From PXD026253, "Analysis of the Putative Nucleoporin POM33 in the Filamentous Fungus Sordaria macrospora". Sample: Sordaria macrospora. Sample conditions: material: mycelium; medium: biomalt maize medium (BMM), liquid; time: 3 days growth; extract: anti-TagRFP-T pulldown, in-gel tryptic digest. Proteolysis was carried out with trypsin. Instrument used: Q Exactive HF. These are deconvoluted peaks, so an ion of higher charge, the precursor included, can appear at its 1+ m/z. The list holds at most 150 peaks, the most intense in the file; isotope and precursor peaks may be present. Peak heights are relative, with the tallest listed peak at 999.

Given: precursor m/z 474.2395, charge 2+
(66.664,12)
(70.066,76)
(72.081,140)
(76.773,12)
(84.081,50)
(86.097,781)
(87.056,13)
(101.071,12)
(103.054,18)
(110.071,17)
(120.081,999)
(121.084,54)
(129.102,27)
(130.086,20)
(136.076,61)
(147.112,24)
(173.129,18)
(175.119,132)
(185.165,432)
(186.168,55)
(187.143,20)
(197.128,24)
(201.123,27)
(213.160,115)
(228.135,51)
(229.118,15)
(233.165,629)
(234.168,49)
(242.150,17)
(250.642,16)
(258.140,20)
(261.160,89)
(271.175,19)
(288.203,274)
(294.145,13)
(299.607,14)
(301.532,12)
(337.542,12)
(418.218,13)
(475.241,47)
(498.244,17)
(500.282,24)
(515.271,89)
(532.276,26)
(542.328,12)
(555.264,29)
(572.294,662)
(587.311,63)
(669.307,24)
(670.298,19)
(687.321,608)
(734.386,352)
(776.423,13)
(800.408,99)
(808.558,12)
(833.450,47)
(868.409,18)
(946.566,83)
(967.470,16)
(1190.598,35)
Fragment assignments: 70.066 [immonium P], 86.097 [immonium L/I], 120.081 [immonium F], 121.084 [immonium F 13C], 175.119 [y1], 201.123 [int(LD-CO)], 229.118 [int(LD)], 233.165 [a2], 234.168 [a2 13C], 258.140 [y4++], 261.160 [b2], 418.218 [y3], 498.244 [y4-NH3], 515.271 [y4], 555.264 [y5-NH3], 572.294 [y5], 669.307 [y6-H2O], 670.298 [y6-NH3], 687.321 [y6], 800.408 [y7]
Possible sequences:
* FLDGPGWR | confident, 99%
Formula: C45H62N12O11 | Calculated monoisotopic mass: 946.4661 Da | Matched intensity: 66% | Bond coverage: 6 of 7 | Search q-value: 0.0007 | Species: Sordaria macrospora | Neutral mass: 946.464 Da